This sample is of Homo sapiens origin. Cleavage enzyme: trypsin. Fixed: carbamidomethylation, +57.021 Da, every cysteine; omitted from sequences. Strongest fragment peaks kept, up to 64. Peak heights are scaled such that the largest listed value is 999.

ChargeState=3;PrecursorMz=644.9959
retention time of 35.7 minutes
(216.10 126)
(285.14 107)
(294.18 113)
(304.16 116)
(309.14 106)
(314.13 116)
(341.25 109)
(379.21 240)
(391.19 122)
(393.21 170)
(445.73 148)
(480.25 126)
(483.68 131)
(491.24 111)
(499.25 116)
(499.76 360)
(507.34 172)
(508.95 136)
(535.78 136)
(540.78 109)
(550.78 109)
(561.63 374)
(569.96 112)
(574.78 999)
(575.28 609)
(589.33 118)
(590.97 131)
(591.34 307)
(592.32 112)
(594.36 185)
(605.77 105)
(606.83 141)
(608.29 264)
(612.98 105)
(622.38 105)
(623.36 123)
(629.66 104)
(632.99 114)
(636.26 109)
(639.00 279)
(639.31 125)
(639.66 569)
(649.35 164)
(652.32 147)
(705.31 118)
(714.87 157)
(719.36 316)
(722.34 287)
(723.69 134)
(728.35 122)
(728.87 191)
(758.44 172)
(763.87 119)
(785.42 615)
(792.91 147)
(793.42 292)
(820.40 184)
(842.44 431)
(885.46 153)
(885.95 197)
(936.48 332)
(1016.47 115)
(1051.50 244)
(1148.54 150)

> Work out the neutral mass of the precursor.
Multiplying (m/z − 1.00728) by 3 gives a neutral mass of 1931.966 Da.

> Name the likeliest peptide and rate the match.
YSVKLGHPDTLNQGEFK
P(correct): 0.99

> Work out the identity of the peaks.
294.18 y2, 480.25 y4, 608.29 y5, 722.34 y6, 936.48 y8, 1051.50 y9, 1148.54 y10, 574.78 y10(2+), 728.35 y13(2+), 561.63 y15(3+), 885.46 y16(2+), 591.34 b5, 785.42 b7, 393.21 b7(2+), 499.25 b9(2+), 820.40 b15(2+), 705.31 y6-NH3, 719.36 y13-H2O(2+), 540.78 b10-H2O(2+), 639.00 p-H2O(3+), 639.31 p-NH3(3+), 314.13 internal PDT, 341.25 internal VKL